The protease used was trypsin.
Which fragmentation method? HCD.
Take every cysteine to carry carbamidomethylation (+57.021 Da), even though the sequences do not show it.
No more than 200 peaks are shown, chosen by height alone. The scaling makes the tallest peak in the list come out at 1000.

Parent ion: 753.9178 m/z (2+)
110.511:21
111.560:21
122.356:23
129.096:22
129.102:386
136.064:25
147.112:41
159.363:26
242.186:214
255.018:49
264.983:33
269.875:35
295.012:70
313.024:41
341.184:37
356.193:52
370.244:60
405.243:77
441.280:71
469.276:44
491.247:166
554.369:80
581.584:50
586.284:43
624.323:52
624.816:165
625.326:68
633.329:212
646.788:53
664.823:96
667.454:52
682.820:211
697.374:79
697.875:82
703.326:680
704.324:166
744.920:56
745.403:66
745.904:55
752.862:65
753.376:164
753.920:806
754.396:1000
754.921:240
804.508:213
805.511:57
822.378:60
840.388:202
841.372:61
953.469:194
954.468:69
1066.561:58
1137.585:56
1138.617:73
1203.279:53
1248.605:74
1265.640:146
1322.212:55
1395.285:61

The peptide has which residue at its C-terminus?
Lysine, symbol K.

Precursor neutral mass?
From (m/z − 1.00728) × 2 we get 1505.821 Da.

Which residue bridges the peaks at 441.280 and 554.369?
A residue mass of 113.084, that of leucine or isoleucine (L/I), matches the observed gap of 113.089.

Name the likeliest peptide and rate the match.
IKQAILHPDTNEK - near certain, 99%

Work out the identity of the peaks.
ion	m/z
y1-H2O+	129.102
y1+	147.112
b2+	242.186
b3+	370.244
b4+	441.280
y4+	491.247
b5+	554.369
y11-H2O++	624.323
y11-NH3++	624.816
y11++	633.329
b6+	667.454
y12++	697.374
y12++ isotope	697.875
y6+	703.326
y6+ isotope	704.324
precursor-H2O++	744.920
precursor-NH3++	745.403
precursor-NH3++ isotope	745.904
precursor++	753.920
b7+	804.508
b7+ isotope	805.511
y7-H2O+	822.378
y7+	840.388
y8+	953.469
y8+ isotope	954.468
y9+	1066.561
y10+	1137.585
y11-NH3+	1248.605
y11+	1265.640

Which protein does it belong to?
Sideroflexin-5 (SFXN5, Q8TD22), residues 90 to 102.

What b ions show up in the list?
b2, b3, b4, b5, b6 and b7.

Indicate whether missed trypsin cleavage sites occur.
Missed sites: 1, after K2.

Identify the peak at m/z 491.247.
m/z 491.247 is labelled y4+, which refers to the last 4 residues (TNEK), charge 1+.